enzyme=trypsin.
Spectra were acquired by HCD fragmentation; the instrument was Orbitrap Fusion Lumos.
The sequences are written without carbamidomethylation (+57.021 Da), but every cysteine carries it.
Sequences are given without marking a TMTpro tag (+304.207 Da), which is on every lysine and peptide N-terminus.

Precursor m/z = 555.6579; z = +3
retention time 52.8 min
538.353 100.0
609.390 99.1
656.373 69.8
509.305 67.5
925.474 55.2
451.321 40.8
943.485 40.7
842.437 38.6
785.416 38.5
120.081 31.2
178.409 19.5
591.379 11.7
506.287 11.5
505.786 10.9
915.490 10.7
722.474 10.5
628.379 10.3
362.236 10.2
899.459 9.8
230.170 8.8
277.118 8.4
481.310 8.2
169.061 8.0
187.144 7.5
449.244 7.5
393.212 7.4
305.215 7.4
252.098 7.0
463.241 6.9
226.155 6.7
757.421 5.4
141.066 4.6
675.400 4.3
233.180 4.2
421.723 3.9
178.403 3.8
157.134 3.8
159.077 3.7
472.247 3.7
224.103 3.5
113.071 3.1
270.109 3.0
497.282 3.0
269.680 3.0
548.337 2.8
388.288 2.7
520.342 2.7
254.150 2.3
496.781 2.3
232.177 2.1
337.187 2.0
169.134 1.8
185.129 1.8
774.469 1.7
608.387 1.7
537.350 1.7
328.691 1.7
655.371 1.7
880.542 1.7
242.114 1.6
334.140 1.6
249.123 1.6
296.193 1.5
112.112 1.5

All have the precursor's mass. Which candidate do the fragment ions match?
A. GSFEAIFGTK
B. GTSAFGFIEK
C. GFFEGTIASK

Option C, GFFEGTIASK. Count the b and y ions that match: 3 for A, 2 for B and 12 for C.

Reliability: confident, 99%
Ion assignments: imm. F = 120.08; int. GT-H2O = 141.07; int. IA-CO = 157.13; int. GT = 159.08; int. IA = 185.13; int. FE-CO = 249.12; y(2)++ = 269.68; int. FE = 277.12; y(3)-H2O++ = 296.19; cleaved tag = 305.22; int. FEG = 334.14; b(1)+ = 362.24; y(1)+ = 451.32; a(2)+ = 481.31; y(7)-NH3++ = 496.78; b(2)+ = 509.31; y(2)-H2O+ = 520.34; y(2)+ = 538.35; y(3)-H2O+ = 591.38; y(3)+ = 609.39; a(3)+ = 628.38; b(3)+ = 656.37; y(4)+ = 722.47; a(4)+ = 757.42; b(4)+ = 785.42; b(5)+ = 842.44; y(6)+ = 880.54; a(6)+ = 915.49; b(6)-H2O+ = 925.47; b(6)+ = 943.49